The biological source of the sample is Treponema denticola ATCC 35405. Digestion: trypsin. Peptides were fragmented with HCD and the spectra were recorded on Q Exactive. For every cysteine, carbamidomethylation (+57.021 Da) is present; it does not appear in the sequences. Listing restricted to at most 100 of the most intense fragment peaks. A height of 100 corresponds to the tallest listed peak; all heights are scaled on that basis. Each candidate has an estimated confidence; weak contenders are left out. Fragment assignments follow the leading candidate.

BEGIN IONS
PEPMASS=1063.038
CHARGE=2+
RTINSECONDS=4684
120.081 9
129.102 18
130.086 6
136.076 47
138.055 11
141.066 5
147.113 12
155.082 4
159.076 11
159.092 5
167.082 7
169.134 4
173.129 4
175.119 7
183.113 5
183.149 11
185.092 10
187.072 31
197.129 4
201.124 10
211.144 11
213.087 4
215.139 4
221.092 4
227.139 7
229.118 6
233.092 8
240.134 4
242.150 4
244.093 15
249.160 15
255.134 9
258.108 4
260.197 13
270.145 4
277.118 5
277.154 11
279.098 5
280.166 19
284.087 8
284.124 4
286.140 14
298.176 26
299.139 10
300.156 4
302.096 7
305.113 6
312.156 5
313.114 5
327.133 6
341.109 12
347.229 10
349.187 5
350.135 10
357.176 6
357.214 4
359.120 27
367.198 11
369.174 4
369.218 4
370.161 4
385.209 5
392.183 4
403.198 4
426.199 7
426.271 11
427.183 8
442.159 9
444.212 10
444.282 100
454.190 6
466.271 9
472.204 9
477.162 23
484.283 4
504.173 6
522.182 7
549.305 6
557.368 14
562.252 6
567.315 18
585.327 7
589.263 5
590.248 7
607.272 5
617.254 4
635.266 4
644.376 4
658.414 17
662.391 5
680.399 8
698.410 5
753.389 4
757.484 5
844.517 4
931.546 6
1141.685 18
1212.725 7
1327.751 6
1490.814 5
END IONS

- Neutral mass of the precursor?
  Taking the proton mass 1.00728 off the m/z and then multiplying by 2 gives 2124.061 Da.

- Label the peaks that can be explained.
  y1 +K	147.11
y2 +L	260.20
y3 +S	347.23
y4 +P	444.28
y5 +L	557.37
y6 +T	658.41
y7 +V	757.48
y8 +S	844.52
y9 +S	931.55
y11 +PL	1141.69
y12 +A	1212.73
y13 +D	1327.75
y14 +Y	1490.81
b2 +GE	187.07
b3 +G	244.09
b4 +D	359.12
b5 +L	472.20
b6 +Y	635.27
y1-H2O	129.10
y1-NH3	130.09
y4-H2O	426.27
b4-H2O	341.11
b5-H2O	454.19
b6-H2O	617.25
a2	159.08
a5	444.21
a6	607.27
PS-H2O internal	167.08
LS-CO internal	173.13
LS-H2O internal	183.11
PL-CO internal	183.15
PS internal	185.09
TL-H2O internal	197.13
LS internal	201.12
PL internal	211.14
TL internal	215.14
DL internal	229.12
LY-CO internal	249.16
LY internal	277.15
YD internal	279.10
PLS-H2O internal	280.17
EGD-H2O internal	284.09
DAP internal	284.12
GDL internal	286.14
PLS internal	298.18
YY-CO internal	299.14
EGD internal	302.10
YY internal	327.13
YDA internal	350.14
PLSS internal	385.21
DLY internal	392.18
YYD internal	442.16
PLSSVT internal	585.33
imm(Y)	136.08

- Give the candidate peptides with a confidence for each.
  1. GEGDLYYDAPLSSVTLPSLK (confidence 99%)

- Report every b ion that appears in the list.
  b2, b3, b4, b5 and b6.

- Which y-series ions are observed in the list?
  y1, y2, y3, y4, y5, y6, y7, y8, y9, y11, y12, y13 and y14.

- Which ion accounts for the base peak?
  For m/z 444.282, the assignment is y4: the last 4 residues (PSLK), charge 1+.

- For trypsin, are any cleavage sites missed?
  Count: 0.